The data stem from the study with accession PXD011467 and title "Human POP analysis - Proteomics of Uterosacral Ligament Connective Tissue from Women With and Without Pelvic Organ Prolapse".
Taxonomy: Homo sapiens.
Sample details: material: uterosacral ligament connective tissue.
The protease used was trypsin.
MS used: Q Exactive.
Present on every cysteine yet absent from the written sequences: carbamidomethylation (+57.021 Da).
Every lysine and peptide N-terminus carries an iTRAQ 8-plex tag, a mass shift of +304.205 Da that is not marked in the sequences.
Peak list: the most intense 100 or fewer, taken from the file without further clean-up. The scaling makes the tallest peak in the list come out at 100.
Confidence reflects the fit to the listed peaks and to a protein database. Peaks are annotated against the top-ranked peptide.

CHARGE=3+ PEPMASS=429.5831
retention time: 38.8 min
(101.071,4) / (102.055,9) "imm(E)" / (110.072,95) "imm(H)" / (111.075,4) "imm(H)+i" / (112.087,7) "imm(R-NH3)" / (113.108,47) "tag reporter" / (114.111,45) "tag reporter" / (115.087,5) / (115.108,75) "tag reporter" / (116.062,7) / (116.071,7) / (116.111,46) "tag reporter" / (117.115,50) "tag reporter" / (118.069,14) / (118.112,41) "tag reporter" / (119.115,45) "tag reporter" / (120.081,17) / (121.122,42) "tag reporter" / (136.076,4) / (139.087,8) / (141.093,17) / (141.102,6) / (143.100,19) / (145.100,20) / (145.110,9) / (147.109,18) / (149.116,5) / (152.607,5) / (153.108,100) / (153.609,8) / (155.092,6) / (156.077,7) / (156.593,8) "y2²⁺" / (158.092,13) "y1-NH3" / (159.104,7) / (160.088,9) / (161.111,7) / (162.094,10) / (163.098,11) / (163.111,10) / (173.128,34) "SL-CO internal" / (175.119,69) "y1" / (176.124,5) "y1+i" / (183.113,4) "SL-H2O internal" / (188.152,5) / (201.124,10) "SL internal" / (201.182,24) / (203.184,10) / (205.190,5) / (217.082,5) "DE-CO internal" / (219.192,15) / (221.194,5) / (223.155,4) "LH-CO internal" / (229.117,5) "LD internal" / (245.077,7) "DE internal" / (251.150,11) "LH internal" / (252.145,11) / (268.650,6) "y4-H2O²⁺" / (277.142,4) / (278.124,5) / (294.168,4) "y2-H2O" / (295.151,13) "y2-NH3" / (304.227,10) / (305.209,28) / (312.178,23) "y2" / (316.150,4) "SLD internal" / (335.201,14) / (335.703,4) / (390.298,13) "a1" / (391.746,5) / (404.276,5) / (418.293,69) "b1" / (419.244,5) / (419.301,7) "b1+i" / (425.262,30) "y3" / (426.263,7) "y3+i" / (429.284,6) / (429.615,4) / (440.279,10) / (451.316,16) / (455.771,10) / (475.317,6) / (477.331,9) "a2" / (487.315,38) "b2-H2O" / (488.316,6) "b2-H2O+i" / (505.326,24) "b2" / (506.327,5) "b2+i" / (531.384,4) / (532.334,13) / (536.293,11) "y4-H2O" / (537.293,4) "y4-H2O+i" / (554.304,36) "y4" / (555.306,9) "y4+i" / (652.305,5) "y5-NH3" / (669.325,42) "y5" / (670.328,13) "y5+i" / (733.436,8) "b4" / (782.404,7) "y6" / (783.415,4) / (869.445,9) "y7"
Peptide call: LSLDELHR
Est. probability: 99%
Modifications: only the fixed ones
Elemental formula: C49[13C]7H95N16[15N]O17
Monoisotopic mass: 1285.7297 Da
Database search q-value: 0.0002
From protein: Sodium/potassium-transporting ATPase subunit alpha-1 (ATP1A1, P05023)
Location: 46-53
Protein's organism: Homo sapiens
Neutral mass: 1285.727 Da
Stretches of unproven order: none